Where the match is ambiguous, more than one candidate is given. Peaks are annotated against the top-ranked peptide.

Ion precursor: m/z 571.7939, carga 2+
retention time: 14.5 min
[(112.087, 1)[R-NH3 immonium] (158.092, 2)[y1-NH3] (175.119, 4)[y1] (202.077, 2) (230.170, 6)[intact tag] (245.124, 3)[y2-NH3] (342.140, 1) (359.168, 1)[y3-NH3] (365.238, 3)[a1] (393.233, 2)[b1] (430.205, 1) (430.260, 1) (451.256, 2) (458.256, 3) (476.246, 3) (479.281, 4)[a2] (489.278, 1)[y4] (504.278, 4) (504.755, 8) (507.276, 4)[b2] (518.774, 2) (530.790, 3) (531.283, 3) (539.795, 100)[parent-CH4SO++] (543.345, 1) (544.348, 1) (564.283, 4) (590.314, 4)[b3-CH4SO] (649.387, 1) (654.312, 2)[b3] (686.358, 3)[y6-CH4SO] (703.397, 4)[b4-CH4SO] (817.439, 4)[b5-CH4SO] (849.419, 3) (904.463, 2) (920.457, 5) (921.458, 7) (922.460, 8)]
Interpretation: [TMT6plex]-YNM[Oxidation]LNSR (confidence 90%)
PTMs: a TMT 6/10/11-plex tag on the N-terminus and oxidation on M3; Elemental formula: C45[13C]4H80N13[15N]O15S; Share of listed intensity explained: 70%; Backbone bonds with an ion: 4 of 6; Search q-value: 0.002; Precursor neutral mass: 1141.573 Da; Stretches of unproven order: L4-S6

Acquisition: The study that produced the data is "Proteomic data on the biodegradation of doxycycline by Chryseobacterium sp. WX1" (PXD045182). Organism: Chryseobacterium sp. P567. Proteolysis: trypsin. Data were collected with HCD fragmentation on Orbitrap Exploris 480.